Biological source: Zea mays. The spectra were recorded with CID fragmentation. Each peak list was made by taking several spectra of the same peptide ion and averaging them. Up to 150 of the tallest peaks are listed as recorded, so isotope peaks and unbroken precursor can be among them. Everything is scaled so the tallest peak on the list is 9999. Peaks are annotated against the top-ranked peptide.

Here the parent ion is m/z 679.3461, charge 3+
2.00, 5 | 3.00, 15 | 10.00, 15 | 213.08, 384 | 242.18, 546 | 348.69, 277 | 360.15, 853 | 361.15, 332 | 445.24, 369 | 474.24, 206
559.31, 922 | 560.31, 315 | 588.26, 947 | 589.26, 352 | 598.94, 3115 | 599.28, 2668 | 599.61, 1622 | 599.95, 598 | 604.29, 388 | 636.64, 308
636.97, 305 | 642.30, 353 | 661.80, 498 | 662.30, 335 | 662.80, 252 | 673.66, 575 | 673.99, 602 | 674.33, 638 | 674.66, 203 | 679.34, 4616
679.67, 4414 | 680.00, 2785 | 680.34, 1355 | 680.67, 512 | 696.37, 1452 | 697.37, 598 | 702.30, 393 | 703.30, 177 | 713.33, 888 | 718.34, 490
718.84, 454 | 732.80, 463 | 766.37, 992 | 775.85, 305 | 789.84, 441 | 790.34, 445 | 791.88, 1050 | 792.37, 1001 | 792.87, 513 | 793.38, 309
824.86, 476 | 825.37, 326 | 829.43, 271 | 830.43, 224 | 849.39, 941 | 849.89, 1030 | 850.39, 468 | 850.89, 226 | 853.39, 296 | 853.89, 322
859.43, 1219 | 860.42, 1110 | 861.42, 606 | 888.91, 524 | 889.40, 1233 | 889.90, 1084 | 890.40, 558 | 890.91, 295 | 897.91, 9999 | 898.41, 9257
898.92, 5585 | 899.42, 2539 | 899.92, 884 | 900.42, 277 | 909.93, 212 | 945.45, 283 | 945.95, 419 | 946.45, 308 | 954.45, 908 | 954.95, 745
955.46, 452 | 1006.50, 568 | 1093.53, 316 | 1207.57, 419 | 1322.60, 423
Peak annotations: 559.31: y5; 696.37: y6; 348.69: y6^2; 859.43: y7; 1006.50: y8; 1093.53: y9; 1207.57: y10; 604.29: y10^2; 1322.60: y11; 661.80: y11^2; 718.34: y12^2; 791.88: y13^2; 849.39: y14^2; 897.91: y15^2; 598.94: y15^3; 954.45: y16^2; 636.64: y16^3; 242.18: b2; 829.43: b7; 853.39: b14^2; 909.93: b15^2; 945.45: b16^2; 888.91: y15-H2O^2; 889.40: y15-NH3^2; 945.95: y16-NH3^2; 673.66: precursor-NH3^3; 679.34: precursor^3; 213.08: int. PD; 360.15: int. PDF; 588.26: int. PDFLD; 702.30: int. PDFLDN; 361.15: int. PDF M+1; 560.31: y5 M+1; 589.26: int. PDFLD M+1; 599.28: y15^3 M+1; 599.61: y15^3 M+2; 599.95: y15^3 M+3; 636.97: y16^3 M+1; 662.30: y11^2 M+1; 662.80: y11^2 M+2; 673.99: precursor-NH3^3 M+1; 674.33: precursor-NH3^3 M+2; 674.66: precursor-NH3^3 M+3; 679.67: precursor^3 M+1; 680.00: precursor^3 M+2; 680.34: precursor^3 M+3; 697.37: y6 M+1; 703.30: int. PDFLDN M+1; 718.84: y12^2 M+1; 792.37: y13^2 M+1; 792.87: y13^2 M+2; 793.38: y13^2 M+3; 830.43: b7 M+1; 849.89: y14^2 M+1; 850.39: y14^2 M+2; 850.89: y14^2 M+3; 853.89: b14^2 M+1; 860.42: y7 M+1; 861.42: y7 M+2; 889.90: y15-NH3^2 M+1; 890.40: y15-NH3^2 M+2; 890.91: y15-NH3^2 M+3; 898.41: y15^2 M+1; 898.92: y15^2 M+2; 899.42: y15^2 M+3; 946.45: y16-NH3^2 M+1; 954.95: y16^2 M+1; 955.46: y16^2 M+2
Assignment: KIPDFLDNSFYHNNLAK
ID confidence: 0.99
Modified residues: none | Theoretical neutral mass: 2035.0163 Da | Matched intensity: 92% | Residues whose order the peaks leave open: none